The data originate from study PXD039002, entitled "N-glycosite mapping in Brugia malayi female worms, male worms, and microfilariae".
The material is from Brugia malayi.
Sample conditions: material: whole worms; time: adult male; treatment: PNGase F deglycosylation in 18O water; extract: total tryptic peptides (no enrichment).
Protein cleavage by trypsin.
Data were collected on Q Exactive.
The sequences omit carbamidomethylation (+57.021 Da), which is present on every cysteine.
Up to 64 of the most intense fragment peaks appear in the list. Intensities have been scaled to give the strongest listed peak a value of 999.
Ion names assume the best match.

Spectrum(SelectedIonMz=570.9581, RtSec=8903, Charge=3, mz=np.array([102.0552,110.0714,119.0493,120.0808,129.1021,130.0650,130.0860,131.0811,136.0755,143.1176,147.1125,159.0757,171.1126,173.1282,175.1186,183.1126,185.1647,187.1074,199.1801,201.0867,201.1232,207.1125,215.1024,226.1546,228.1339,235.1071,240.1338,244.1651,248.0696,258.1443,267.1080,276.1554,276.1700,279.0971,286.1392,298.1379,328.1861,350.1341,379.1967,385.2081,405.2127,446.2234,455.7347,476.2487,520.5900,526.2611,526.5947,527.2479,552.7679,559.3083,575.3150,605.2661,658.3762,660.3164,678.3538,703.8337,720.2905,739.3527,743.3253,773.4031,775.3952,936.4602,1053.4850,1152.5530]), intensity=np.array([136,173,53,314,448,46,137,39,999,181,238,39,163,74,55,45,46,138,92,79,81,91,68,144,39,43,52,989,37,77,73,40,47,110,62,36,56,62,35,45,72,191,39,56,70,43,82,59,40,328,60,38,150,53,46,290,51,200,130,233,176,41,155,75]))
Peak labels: y1+ at 147.1125; y2+ at 244.1651; y4+ at 446.2234; y5+ at 559.3083; y6+ at 658.3762; y7+ at 773.4031; y8+ at 936.4602; b2+ at 276.1700; b3+ at 405.2127; b5+ at 575.3150; b7+ at 775.3952; b9+ at 1053.4850; b9++ at 527.2479; b10+ at 1152.5530; y1-H2O+ at 129.1021; y1-NH3+ at 130.0860; y2-H2O+ at 226.1546; y4-NH3++ at 215.1024; b7-H2O++ at 379.1967; internal VA-CO at 143.1176; internal VA at 171.1126; internal LS-CO at 173.1282; internal LS-H2O at 183.1126; internal AE at 201.0867; internal LS at 201.1232; internal AY-CO at 207.1125; internal AY at 235.1071; internal KE-H2O at 240.1338; internal KE at 258.1443; internal YD at 279.0971; internal DVL at 328.1861; internal AYD at 350.1341; immonium E at 102.0552; immonium F at 120.0808; immonium Y at 136.0755
Leading candidate: FKEVAEAYDVLSDPK (firm)
Chemical formula: C78H119N17O26 | Bonds covered: 10 of 14 | Species: Brugia malayi | Measured neutral mass: 1709.852 Da | Order not fixed by the main ion series: F1-K2, V4-A5, E6-A7, S12-D13